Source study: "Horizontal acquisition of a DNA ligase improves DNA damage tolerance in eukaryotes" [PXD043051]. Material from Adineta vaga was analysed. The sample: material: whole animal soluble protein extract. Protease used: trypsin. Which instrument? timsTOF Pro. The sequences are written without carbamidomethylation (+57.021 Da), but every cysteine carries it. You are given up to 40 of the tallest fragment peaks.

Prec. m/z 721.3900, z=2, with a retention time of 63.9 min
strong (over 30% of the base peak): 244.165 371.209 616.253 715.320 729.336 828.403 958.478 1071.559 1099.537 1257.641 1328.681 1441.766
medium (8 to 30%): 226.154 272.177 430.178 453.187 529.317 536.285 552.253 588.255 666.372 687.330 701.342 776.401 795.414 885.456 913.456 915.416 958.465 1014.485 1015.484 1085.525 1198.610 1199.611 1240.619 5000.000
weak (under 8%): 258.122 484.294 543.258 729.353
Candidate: LAWIYEHWVPK - 99%
Modifications: none
Monoisotopic mass: 1440.7554 Da
Precursor mass error: +7.0 ppm
Backbone bonds with an ion: 9 of 10
Observed mass: 1440.765 Da
Order not fixed by the main ion series: P10-K11
Matched peaks:
ion	m/z
y(2)-H2O	226.154
y(2)	244.165
int AW	258.122
b(3)	371.209
int EHW	453.187
b(4)	484.294
y(4)	529.317
y(8)^2	536.285
int IYEH	543.258
int EHWV	552.253
int YEHW	616.253
y(5)	666.372
b(6)	776.401
y(6)	795.414
a(7)	885.456
b(7)	913.456
y(7)	958.478
y(8)	1071.559
b(8)	1099.537
b(9)	1198.610
y(9)-NH3	1240.619
y(9)	1257.641
y(10)	1328.681
precursor	1441.766